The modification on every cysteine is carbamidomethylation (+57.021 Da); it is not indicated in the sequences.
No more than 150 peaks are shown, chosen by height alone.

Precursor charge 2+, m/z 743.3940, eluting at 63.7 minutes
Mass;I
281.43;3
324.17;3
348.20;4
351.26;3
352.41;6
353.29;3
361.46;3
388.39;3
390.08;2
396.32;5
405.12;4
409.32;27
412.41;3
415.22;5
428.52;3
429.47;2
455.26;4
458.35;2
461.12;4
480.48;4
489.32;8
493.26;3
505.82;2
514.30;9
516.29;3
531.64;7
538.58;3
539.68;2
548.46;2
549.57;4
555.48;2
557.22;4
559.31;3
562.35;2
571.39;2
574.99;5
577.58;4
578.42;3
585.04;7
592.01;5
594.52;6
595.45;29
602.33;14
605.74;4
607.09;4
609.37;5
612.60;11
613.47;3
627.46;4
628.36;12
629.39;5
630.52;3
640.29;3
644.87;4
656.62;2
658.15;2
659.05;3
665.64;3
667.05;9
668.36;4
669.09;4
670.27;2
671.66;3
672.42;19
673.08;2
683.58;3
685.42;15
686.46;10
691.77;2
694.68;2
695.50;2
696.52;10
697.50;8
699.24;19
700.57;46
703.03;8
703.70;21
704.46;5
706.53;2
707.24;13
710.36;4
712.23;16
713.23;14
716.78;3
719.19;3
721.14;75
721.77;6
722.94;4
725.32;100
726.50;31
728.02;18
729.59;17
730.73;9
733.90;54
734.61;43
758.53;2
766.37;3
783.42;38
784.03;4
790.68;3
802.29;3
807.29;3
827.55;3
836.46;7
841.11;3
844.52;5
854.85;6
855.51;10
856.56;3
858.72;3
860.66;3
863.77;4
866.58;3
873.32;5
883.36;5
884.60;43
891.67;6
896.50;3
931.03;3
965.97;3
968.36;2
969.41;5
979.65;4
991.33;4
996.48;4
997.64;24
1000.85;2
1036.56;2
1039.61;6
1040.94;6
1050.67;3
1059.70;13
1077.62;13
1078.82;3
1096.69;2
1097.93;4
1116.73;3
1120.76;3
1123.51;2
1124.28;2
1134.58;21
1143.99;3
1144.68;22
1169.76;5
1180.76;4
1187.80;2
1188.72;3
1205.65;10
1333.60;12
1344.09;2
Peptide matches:
- AAAQFLTSTWGAQK[Label:13C(6)] [99%]
Mods: a heavy SILAC label on K14 | Formula: C61[13C]6H102N18O20 | Mass error: +1.0 ppm | Bond coverage: 11 of 13 | From protein: U3 small nucleolar RNA-associated protein NOL7 (Nol7, Q9D7Z3) | Protein positions: 219-232 | Order not fixed by the main ion series: A3-Q4
Ions assigned: {"409.32": "y4", "489.32": "b5", "595.45": "y5", "602.33": "b6", "672.42": "y12^2", "685.42": "b7-H2O", "696.52": "y6", "733.90": "precursor-H2O^2", "783.42": "y7", "884.60": "y8", "979.65": "y9-H2O", "997.64": "y9", "1077.62": "b10", "1078.82": "b10 M+1", "1134.58": "b11", "1144.68": "y10", "1205.65": "b12", "1333.60": "b13"}

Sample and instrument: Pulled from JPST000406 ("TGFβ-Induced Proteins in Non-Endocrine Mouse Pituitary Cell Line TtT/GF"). Origin (species): Mus musculus. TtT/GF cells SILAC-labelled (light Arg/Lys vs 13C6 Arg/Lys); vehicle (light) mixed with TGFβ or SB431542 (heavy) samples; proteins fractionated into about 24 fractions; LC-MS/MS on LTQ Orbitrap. Conditions of this sample: strain: TtT/GF; material: cultured cells; silac mix: vehicle (light) and SB431542 TGFβ receptor I inhibitor (heavy); fraction: fraction 14. Peptides were generated by digestion with trypsin. The data come from LTQ Orbitrap. Low-resolution MS/MS; allow 0.5 m/z on fragment masses.